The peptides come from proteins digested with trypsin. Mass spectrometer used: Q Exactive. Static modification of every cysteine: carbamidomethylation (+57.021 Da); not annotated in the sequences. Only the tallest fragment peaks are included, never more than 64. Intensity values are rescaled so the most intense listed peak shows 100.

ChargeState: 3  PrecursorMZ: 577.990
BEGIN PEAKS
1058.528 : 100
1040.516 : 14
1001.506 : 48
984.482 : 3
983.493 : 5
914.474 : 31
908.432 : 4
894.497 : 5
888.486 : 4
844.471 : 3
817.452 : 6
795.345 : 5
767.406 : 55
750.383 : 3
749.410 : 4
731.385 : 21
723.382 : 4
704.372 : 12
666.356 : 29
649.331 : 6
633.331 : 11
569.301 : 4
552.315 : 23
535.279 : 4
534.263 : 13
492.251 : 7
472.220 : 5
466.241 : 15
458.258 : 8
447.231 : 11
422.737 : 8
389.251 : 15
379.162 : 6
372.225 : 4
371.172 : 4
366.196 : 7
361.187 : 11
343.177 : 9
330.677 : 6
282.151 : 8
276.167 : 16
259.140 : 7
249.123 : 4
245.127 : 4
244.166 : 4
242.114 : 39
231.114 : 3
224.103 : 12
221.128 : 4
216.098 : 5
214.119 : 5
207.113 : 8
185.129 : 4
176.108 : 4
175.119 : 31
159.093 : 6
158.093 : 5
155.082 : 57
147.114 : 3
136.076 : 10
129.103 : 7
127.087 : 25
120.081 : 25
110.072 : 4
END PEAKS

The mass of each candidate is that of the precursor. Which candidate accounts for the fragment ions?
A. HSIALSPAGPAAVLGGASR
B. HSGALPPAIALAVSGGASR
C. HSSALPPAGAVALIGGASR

Option B. Matched b and y ions: 2 for A, 15 for B and 2 for C.

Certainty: firm
Fragment matches:
- 175.119: y1 +R
- 447.231: y5
- 534.263: y6 +S
- 633.331: y7 +V
- 704.372: y8 +A
- 817.452: y9 +L
- 888.486: y10 +A
- 466.241: b5
- 282.151: b6(2+) +P
- 330.677: b7(2+) +P
- 731.385: b8 +A
- 366.196: b8(2+)
- 844.471: b9 +I
- 422.737: b9(2+)
- 458.258: b10(2+) +A
- 158.093: y1-NH3
- 245.127: y2-NH3
- 216.098: internal SGA
- 110.072: imm. H